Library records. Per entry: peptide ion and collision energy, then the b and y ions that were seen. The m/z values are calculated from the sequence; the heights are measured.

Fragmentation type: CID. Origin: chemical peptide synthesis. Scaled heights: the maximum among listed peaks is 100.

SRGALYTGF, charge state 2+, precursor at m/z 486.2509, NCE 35
166.0863 73 y1
223.1077 52 y2
244.1404 3 b2
324.1554 61 y3
324.6768 11 b6^2+
372.1990 23 b4
375.2007 7 b7^2+
403.7114 54 b8^2+
487.2187 1 y4
600.3028 8 y5
648.3464 87 b6
671.3399 1 y6
728.3614 5 y7
749.3940 100 b7
806.4155 99 b8

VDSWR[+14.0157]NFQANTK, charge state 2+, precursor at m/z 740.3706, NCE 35
248.1605 4 y2
362.2034 3 y3
433.2405 6 y4
460.2247 2 b7^2+
488.2140 1 b4
524.2540 2 b8^2+
559.7725 5 b9^2+
561.2991 2 y5
589.8069 4 y9^2+
616.7940 5 b10^2+
633.3229 100 y10^2+
658.3307 4 b5
667.3178 4 b11^2+
690.8364 5 y11^2+
708.3675 40 y6
772.3737 1 b6
822.4105 4 y7
919.4421 5 b7
992.5272 2 y8
1047.5006 14 b8
1118.5377 12 b9
1232.5807 10 b10
1333.6284 7 b11

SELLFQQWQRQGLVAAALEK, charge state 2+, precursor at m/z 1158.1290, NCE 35
330.1660 2 b3
389.2395 15 y3
443.2500 3 b4
460.2766 23 y4
531.3137 30 y5
590.3184 5 b5
602.3508 54 y6
642.3751 5 y12^2+
701.4192 30 y7
718.3770 8 b6
722.8702 3 b11^2+
735.4148 5 y13^2+
751.3810 36 b12^2+
799.4441 25 y14^2+
807.9230 36 b13^2+
814.5033 13 y8
846.4356 18 b7
857.4572 33 b14^2+
863.4734 38 y15^2+
871.5247 34 y9
892.9758 33 b15^2+
928.4943 26 b16^2+
937.0076 16 y16^2+
964.0129 25 b17^2+
993.5496 21 y17^2+
999.5833 15 y10
1020.5549 5 b18^2+
1032.5149 15 b8
1050.0917 57 y18^2+
1085.0762 36 b19^2+
1114.6129 23 y19^2+
1160.5735 2 b9
1283.7430 23 y12
1316.6746 31 b10
1444.7332 41 b11
1469.8223 41 y13
1501.7546 18 b12
1597.8809 21 y14
1614.8387 52 b13
1713.9071 100 b14
1725.9395 10 y15
1784.9442 54 b15
1855.9813 44 b16
1873.0079 5 y16
1927.0184 31 b17

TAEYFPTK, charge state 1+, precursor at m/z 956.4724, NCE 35
302.1347 4 b3
345.2133 100 y3
465.1980 12 b4
492.2816 38 y4
612.2664 11 b5
655.3450 49 y5
709.3192 3 b6
784.3876 17 y6
810.3668 4 b7
855.4247 2 y7

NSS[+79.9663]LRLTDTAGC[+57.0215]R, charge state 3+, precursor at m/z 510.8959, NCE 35
175.1190 6 y1
196.5892 2 y3^2+
202.0822 10 b2
232.1077 2 y4^2+
282.6316 10 y5^2+
319.6365 4 b5^2+
335.1496 6 y2
340.1451 4 y6^2+
369.0806 18 b3
376.1786 4 b6^2+
390.6689 2 y7^2+
392.1711 92 y3
426.7024 20 b7^2+
447.2109 10 y8^2+
463.2082 45 y4
482.1646 8 b4
484.2159 22 b8^2+
525.2615 49 y9^2+
534.7397 26 b9^2+
564.2559 33 y5
570.2582 24 b10^2+
581.8035 33 y10^2+
598.7690 2 b11^2+
638.2657 6 b5
665.3027 100 y11^2+
679.2828 29 y6
708.8187 16 y12^2+
751.3499 6 b6
780.3305 6 y7
852.3975 2 b7
893.4146 2 y8
967.4244 2 b8

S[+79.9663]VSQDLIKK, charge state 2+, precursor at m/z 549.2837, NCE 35
267.0740 1 b2
275.2078 2 y2
388.2918 1 y3
416.2504 12 y7^2+
465.7846 12 y8^2+
482.1646 2 b4
501.3759 100 y4
616.4028 2 y5
744.4614 2 y6
831.4935 7 y7

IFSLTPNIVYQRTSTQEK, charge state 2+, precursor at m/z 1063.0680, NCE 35
348.1918 2 b3
404.2140 2 y3
505.2617 3 y4
562.3235 4 b5
592.2937 3 y5
620.3200 1 y10^2+
693.3414 4 y6
733.8835 2 y12^2+
773.4192 7 b7
782.4099 70 y13^2+
810.9409 3 b14^2+
832.9338 29 y14^2+
849.4424 12 y7
861.4647 1 b15^2+
886.5033 4 b8
889.4758 12 y15^2+
925.4940 3 b16^2+
932.9918 43 y16^2+
977.5010 12 y8
985.5717 3 b9
990.0153 6 b17^2+
1006.5260 14 y17^2+
1140.5643 32 y9
1148.6350 1 b10
1239.6328 30 y10
1276.6936 1 b11
1352.7168 6 y11
1432.7947 6 b12
1466.7598 5 y12
1533.8424 5 b13
1563.8125 100 y13
1620.8744 5 b14
1664.8602 15 y14
1721.9221 4 b15
1777.9443 1 y15
1849.9807 3 b16
1864.9763 3 y16
1979.0233 2 b17